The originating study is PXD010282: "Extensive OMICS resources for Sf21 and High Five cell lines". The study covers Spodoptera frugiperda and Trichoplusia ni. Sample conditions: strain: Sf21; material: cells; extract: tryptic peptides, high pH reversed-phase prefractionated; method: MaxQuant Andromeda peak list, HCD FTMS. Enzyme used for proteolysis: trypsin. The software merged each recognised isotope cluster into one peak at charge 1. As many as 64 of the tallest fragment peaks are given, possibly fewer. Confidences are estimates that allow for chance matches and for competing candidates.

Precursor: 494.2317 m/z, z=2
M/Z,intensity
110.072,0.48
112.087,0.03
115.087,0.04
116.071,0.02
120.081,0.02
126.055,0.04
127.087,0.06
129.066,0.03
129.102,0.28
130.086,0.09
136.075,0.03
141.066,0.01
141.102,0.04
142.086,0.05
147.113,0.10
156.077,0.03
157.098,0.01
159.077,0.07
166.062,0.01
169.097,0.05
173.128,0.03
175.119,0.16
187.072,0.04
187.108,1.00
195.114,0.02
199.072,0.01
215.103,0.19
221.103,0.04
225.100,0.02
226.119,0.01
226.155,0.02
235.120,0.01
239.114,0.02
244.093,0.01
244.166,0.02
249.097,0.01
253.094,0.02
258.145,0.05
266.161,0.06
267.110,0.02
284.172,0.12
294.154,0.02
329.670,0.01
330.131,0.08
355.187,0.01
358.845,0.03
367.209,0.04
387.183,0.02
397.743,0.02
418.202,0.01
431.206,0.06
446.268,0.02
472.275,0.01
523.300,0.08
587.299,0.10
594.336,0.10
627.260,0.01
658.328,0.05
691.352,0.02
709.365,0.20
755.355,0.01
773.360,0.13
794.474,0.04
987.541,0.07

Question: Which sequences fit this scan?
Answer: DVDAGVM(+15.99)HK [0.99]

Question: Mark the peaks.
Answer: 110.072 = immonium H, 129.066 = int(AG), 129.102 = y1-18, 130.086 = y1-17, 147.113 = y1, 157.098 = int(GV), 159.077 = int(DA-28), 187.072 = int(DA), 187.108 = a2, 215.103 = b2, 244.093 = int(DAG), 266.161 = y2-18, 284.172 = y2, 294.154 = y5^2, 329.670 = y6^2, 330.131 = b3, 355.187 = y7-64^2, 367.209 = y3-64, 387.183 = y7^2, 431.206 = y3, 523.300 = y5-64, 587.299 = y5, 594.336 = y6-64, 658.328 = y6, 709.365 = y7-64, 755.355 = y7-18, 773.360 = y7

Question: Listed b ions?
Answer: b2 and b3.

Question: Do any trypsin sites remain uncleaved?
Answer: Missed cleavages: none.

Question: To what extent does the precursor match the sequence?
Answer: m/z calculated: 494.2318. Resulting error: -0.3 ppm.